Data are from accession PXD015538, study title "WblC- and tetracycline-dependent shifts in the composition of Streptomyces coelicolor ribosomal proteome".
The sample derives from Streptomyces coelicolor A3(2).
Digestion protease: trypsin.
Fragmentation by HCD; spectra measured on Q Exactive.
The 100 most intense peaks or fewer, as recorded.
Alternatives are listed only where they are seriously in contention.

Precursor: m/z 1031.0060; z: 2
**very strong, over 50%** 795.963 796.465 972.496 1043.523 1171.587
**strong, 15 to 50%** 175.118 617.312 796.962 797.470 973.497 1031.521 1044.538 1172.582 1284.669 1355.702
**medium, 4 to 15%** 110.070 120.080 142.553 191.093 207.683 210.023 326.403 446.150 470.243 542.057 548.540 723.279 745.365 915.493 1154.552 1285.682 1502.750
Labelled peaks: Imm-H at 110.070; Imm-F at 120.080; y1 at 175.118; b5 at 446.150; y4 at 470.243; y5 at 617.312; y6 at 745.365; y9 at 972.496; y9 M+1 at 973.497; y10 at 1043.523; y11-NH3 at 1154.552; y11 at 1171.587; y11 M+1 at 1172.582; y12 at 1284.669; y12 M+1 at 1285.682; y13 at 1355.702
What it could be:
1. GGDDTLFALQAGAVQFGTHR | confident
Modified residues: none | Molecular formula: C90H137N27O29 | Mass error: -4.9 ppm | Intensity explained: 56% | Protein: Large ribosomal subunit protein bL27 (rpmA, Q9L1I1) | Organism: Streptomyces coelicolor